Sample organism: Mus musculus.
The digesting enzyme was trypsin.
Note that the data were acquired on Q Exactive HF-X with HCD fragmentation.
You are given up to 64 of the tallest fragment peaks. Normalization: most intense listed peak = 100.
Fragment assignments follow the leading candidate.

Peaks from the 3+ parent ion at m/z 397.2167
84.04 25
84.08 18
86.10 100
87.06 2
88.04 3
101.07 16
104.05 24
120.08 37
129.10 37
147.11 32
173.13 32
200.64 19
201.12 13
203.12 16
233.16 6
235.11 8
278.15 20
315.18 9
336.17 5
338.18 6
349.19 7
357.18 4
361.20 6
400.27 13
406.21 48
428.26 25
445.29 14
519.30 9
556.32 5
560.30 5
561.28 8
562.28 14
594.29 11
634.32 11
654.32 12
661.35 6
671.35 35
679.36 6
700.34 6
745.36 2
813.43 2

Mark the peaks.
Q-17 immonium at 84.04 | K-17 immonium at 84.08 | L/I immonium at 86.10 | D immonium at 88.04 | Q immonium at 101.07 | M immonium at 104.05 | y1-18 at 129.10 | y1 at 147.11 | y2 at 278.15 | b3 at 315.18 | y3 at 349.19 | LQD internal at 357.18 | a4 at 400.27 | y4 at 406.21 | b4 at 428.26 | y5 at 519.30 | b5 at 556.32 | y6 at 634.32 | b6-17 at 654.32 | b6 at 671.35 | y7-17 at 745.36

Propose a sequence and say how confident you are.
- TRGLQDLGAMK: secure, 99%

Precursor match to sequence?
A theoretical m/z of 397.2168 puts the error at -0.2 ppm.